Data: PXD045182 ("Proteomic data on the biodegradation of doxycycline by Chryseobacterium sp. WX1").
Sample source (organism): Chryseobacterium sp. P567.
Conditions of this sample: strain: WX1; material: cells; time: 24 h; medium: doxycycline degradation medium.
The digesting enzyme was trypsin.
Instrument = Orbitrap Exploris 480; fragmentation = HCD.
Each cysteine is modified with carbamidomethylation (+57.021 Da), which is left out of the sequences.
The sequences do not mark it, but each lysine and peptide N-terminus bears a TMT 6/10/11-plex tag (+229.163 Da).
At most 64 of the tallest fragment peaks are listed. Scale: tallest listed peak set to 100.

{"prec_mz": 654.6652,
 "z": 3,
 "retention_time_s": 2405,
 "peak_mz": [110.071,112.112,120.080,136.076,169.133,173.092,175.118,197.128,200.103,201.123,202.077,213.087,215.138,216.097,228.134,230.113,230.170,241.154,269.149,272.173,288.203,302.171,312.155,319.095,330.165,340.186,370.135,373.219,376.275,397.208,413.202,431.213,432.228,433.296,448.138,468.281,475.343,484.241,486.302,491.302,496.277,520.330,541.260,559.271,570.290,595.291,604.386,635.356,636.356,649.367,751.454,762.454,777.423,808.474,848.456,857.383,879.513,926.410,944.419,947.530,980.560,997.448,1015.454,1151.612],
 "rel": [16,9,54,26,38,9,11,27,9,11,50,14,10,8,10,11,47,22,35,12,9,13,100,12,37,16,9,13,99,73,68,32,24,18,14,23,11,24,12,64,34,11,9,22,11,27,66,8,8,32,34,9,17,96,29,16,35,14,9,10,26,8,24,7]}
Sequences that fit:
#1 SN[Deamidated]YFDSAVAQYITPR	very strong, 98%
PTMs: deamidation on N2
Chemical formula: C86[13C]4H133N20[15N]O28
Monoisotopic mass: 1960.9733 Da
Neutral mass: 1960.974 Da
Peak assignments: 175.118 [y1]; 272.173 [y2]; 373.219 [y3]; 486.302 [y4]; 649.367 [y5]; 777.423 [y6]; 848.456 [y7]; 947.530 [y8]; 432.228 [b2]; 595.291 [b3]; 857.383 [b5]; 944.419 [b6]; 1015.454 [b7]; 926.410 [b6-H2O]; 997.448 [b7-H2O]; 120.080 [immonium F]; 136.076 [immonium Y]; 230.170 [intact tag]